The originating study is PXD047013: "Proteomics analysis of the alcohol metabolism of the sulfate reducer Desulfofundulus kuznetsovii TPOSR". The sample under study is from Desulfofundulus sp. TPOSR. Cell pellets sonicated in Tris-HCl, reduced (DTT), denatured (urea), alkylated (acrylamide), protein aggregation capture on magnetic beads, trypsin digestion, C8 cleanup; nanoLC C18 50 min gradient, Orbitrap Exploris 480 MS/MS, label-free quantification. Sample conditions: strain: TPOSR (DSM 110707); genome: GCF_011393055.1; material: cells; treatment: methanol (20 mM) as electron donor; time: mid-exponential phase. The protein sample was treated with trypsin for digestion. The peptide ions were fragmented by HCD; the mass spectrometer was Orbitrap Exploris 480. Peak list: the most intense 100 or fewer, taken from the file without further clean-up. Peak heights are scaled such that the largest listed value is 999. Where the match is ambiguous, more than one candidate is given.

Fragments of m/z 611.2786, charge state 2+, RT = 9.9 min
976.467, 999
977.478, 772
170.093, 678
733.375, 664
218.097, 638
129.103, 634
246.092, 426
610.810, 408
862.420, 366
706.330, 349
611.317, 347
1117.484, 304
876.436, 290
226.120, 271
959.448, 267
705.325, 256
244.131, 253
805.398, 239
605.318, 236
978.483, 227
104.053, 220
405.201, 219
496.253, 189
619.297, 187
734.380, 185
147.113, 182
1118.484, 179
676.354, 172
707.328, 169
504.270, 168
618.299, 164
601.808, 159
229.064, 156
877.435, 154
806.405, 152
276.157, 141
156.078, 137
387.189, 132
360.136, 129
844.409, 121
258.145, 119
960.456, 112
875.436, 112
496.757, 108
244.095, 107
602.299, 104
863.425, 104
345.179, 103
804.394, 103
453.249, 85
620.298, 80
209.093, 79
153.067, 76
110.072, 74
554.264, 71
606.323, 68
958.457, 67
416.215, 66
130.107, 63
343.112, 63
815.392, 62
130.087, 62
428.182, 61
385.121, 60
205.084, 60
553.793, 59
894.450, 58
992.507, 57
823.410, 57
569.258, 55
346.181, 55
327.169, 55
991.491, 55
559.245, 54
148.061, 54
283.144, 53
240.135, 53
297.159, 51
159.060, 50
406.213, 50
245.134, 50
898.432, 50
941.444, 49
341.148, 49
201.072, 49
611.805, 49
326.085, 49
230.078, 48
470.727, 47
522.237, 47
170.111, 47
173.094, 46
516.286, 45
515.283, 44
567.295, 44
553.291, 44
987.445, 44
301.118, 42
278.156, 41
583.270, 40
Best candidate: NMNEGATVEEK, probability 0.99
Modifications: none; Molecular formula: C48H80N14O21S; Precursor mass error: +6.8 ppm; Intensity explained: 50%; Cleavages seen: 9 of 10; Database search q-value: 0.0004
Annotated peaks: y1 147.11 | y2 276.16 | y3 405.20 | y4 504.27 | y5 605.32 | y6 676.35 | y7 733.38 | y8 862.42 | y9 976.47 | b2 246.09 | b3 360.14 | y1-H2O 129.10 | y1-NH3 130.09 | y2-H2O 258.15 | y3-H2O 387.19 | y8-H2O 844.41 | y9-H2O 958.46 | y9-NH3 959.45 | b2-NH3 229.06 | b3-NH3 343.11 | a2 218.10 | internal AT 173.09 | internal NE 244.10 | internal NEG 301.12 | imm M 104.05 | y1-H2O isotope 130.11 | y5 isotope 606.32 | y7 isotope 734.38 | y8 isotope 863.43 | y9-NH3 isotope 960.46 | y9 isotope 977.48 | y9 2nd isotope 978.48
Probably mixed in: DKTAVSPDQMK (2+, m/z 610.31): b2 244.13 | y2 278.16 | b3 345.18 | y3 406.21 | b4 416.22 | b5 515.28 | y5 618.30 | y6 705.33 | y7 804.39 | y8 875.44